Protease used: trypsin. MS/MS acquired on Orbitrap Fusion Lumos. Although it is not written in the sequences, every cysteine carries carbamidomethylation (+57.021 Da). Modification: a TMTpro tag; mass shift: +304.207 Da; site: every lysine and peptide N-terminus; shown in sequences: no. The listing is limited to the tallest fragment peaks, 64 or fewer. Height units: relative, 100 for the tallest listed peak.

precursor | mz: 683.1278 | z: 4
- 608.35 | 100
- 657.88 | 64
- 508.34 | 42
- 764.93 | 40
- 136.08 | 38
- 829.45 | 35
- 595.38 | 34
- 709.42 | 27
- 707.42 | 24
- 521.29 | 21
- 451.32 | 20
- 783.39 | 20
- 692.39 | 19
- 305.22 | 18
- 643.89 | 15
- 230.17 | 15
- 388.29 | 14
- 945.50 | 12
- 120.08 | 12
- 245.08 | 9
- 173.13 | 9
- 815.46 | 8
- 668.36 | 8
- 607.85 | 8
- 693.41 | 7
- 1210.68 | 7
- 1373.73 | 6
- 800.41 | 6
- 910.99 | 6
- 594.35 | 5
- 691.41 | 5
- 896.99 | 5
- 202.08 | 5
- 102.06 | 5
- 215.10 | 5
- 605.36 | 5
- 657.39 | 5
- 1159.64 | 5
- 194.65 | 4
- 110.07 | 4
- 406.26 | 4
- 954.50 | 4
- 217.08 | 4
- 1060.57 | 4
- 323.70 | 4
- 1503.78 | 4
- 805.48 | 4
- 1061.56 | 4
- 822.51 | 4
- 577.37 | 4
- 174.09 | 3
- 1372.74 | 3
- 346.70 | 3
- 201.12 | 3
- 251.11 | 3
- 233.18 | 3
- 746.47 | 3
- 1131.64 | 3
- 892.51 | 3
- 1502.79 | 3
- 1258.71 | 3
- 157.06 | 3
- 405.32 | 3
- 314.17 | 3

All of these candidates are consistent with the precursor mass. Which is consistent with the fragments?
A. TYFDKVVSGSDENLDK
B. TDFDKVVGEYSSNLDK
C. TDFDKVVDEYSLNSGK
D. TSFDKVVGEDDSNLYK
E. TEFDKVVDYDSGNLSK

The peptide is TDFDKVVDEYSLNSGK (C). Match counts for b and y ions: 2 for A, 8 for B, 16 for C, 5 for D and 5 for E.

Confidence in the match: almost certain
Labelled peaks:
608.35,b5 2+
657.88,b6 2+
508.34,y2
764.93,b8 2+
136.08,Y immonium
829.45,b9 2+
595.38,y3
709.42,y4
707.42,b7 2+
521.29,b2
451.32,y1
783.39,b4
692.39,y4-NH3
305.22,tag ion
945.50,b11-H2O 2+
120.08,F immonium
245.08,int DE
173.13,int SL-CO
668.36,b3
910.99,b10 2+
691.41,y4-H2O
202.08,int NS
102.06,E immonium
215.10,int VD
406.26,b1
954.50,b11 2+
217.08,int DE-CO
805.48,y5-NH3
822.51,y5
577.37,y3-H2O
174.09,int NS-CO
346.70,y4-NH3 2+
201.12,int SL
251.11,int YS
746.47,int DKVV
892.51,y6-NH3
314.17,int VVD